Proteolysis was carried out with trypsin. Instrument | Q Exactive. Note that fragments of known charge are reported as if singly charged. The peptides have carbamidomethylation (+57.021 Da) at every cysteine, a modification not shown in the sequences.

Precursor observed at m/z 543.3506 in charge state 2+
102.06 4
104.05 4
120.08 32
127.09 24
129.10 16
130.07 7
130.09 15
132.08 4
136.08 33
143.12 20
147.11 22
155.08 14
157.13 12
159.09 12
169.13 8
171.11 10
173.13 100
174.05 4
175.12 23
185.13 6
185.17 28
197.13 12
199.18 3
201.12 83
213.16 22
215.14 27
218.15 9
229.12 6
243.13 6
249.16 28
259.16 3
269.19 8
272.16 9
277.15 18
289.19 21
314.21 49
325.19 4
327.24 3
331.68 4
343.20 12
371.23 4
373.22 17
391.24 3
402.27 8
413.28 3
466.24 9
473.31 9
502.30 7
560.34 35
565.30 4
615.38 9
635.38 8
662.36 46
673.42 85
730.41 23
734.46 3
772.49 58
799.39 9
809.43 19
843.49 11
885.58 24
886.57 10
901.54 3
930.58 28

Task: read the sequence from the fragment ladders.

Since the precursor at m/z 543.3506 has charge 2+, its neutral mass is 1084.687 Da.

y ladder from the C-terminus, baseline water + proton = 19.018:
y1 147.11: +128.09 = K
y2 218.15: +71.04 = A
y3 289.19: +71.04 = A
y4 402.27: +113.08 = L/I
y5 473.31: +71.04 = A
y6 560.34: +87.03 = S
y7 673.42: +113.08 = L/I
y8 772.49: +99.07 = V
y9 885.58: +113.09 = L/I
Taking the last y ion from MH+ leaves 200.11 = a gap consistent with L/I + S, or T + V

Reading the b ions from the N-terminus, with a proton (1.007) as the start:
b2 201.12: +200.11 = a gap consistent with L/I + S, or T + V
b3 314.21: +113.09 = L/I
b4 413.28: +99.07 = V

Sequence with mass gaps: [gap 200.11]LVLSALAAK. L = Leu or Ile.

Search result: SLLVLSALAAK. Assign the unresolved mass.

- SL: calculated 200.116, observed 200.11
Total: 1084.686 Da calculated, 1084.687 Da from the precursor.

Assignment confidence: 0.99
Interpreted peaks:
m/z 129.10: y1-H2O
m/z 130.09: y1-NH3
m/z 147.11: y1
m/z 157.13: int(AL-CO)
m/z 173.13: a2
m/z 185.13: int(AL)
m/z 185.17: int(LV-CO)
m/z 201.12: b2
m/z 213.16: int(LV)
m/z 218.15: y2
m/z 272.16: y3-NH3
m/z 289.19: y3
m/z 314.21: b3
m/z 343.20: int(SALA)
m/z 371.23: int(VLSA)
m/z 402.27: y4
m/z 413.28: b4
m/z 473.31: y5
m/z 560.34: y6
m/z 673.42: y7
m/z 772.49: y8
m/z 885.58: y9